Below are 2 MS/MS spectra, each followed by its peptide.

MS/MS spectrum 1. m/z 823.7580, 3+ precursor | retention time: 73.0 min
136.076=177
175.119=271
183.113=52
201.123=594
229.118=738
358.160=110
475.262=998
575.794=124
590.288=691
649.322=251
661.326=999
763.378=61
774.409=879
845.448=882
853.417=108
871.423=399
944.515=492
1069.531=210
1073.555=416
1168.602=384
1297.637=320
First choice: EVLDSRGNPTVEVEVALADGSVGR
P(correct): 0.99
Molecular formula: C103H173N31O39
Mass error: +0.6 ppm
Explained intensity: 98%
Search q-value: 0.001
Order not shown by the fragments: E1-V2, L3-N8, P9-T10, G20-G23
Peak labels: y1 175.119, a2 201.123, b2 229.118, internal-EVE 358.160, y5 475.262, b11-H2O^2 575.794, y6 590.288, b12^2 649.322, y7 661.326, b14^2 763.378, y8 774.409, y9 845.448, b8-H2O 853.417, b8 871.423, y10 944.515, b10 1069.531, y11 1073.555, b11 1168.602, b12 1297.637

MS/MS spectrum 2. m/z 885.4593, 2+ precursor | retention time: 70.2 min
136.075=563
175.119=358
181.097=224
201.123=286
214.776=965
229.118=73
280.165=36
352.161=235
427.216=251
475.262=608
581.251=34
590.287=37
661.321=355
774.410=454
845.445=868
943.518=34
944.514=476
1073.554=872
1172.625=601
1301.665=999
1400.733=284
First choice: GNPTVEVEVALADGSVGR
P(correct): 0.99
Molecular formula: C74H124N22O28
Mass error: +4.8 ppm
Explained intensity: 79%
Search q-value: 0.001
Order not shown by the fragments: G1-T4, G14-G17
Peak labels: y1 175.119, internal-TV 201.123, internal-VE 229.118, b4-H2O 352.161, internal-PTVE 427.216, y5 475.262, b6-NH3 581.251, y6 590.287, y7 661.321, y8 774.410, y9 845.445, y10 944.514, y11 1073.554, y12 1172.625, y13 1301.665, y14 1400.733

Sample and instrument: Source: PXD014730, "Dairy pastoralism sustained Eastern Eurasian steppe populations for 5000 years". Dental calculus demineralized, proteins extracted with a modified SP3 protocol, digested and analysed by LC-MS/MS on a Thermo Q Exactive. Conditions of this sample: organism: Homo sapiens (ancient); material: dental calculus; extract: demineralized, SP3 protein extraction. Cleavage enzyme: trypsin. Source instrument: Q Exactive.